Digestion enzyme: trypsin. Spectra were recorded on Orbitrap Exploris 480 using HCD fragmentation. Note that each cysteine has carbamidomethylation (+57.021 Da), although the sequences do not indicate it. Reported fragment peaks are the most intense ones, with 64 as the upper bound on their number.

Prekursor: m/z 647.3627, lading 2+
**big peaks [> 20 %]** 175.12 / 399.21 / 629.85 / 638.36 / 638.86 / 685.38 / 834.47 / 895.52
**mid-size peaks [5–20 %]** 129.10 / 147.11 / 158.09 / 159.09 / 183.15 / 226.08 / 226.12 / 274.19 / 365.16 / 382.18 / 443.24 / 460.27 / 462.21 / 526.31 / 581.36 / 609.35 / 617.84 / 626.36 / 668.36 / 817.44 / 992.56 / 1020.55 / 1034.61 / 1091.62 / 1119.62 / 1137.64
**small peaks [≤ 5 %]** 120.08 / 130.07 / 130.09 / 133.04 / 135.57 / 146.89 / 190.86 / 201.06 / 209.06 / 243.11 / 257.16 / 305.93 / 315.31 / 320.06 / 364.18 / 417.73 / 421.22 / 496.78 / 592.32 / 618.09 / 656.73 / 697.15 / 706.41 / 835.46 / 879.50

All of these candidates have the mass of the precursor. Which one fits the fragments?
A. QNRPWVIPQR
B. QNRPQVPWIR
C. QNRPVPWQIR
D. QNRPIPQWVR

QNRPIPQWVR, listed as D. Matched b and y ions per candidate: 6 for A, 6 for B, 6 for C and 14 for D.

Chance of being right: 99%
Fragment annotation:
ion	m/z
precursor-NH3++	638.86
y7+	895.52
precursor-H2O++	638.36
y1+	175.12
y5+	685.38
b7+	834.47
b3+	399.21
b5+	609.35
b9+	1119.62
imm W	159.09
a9+	1091.62
b8+	1020.55
y5-NH3+	668.36
int. PQ	226.12
y8++	526.31
y8-NH3+	1034.61
y2+	274.19
b2-NH3+	226.08
b7-NH3+	817.44
y3+	460.27
b3-NH3+	382.18
y1-NH3+	158.09
y3-NH3+	443.24
b2+	243.11
b7++	417.73
y2-NH3+	257.16
b6+	706.41
b5-NH3+	592.32